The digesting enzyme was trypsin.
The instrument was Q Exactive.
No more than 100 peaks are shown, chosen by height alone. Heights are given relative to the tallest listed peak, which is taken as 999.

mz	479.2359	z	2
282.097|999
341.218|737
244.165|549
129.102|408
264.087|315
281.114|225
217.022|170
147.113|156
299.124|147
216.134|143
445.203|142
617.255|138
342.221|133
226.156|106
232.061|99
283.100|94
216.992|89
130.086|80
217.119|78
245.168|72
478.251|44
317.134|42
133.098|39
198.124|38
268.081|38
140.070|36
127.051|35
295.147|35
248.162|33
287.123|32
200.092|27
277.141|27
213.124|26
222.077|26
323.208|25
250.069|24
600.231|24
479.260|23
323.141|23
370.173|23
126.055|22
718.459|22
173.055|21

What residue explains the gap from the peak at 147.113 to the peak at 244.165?
The difference is 97.052, which corresponds to proline (P), residue mass 97.053.

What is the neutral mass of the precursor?
Computed: 956.457 Da. Method: (m/z − 1.00728) × 2.

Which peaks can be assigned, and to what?
y1 +K at 147.113; y2 +P at 244.165; y3 +P at 341.218; b2 +GD at 173.055; b6 at 617.255; y1-H2O at 129.102; y1-NH3 at 130.086; y2-H2O at 226.156; y3-H2O at 323.208; b4-H2O at 370.173; b6-NH3 at 600.231; internal DSKN at 445.203; y2 M+1 at 245.168; y3 M+1 at 342.221

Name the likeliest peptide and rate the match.
GDSKNDPPK (98%)

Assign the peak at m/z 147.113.
Ion: y1. m/z: 147.113. Corresponds to the last residue (K), charge 1+.

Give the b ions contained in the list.
b2 and b6.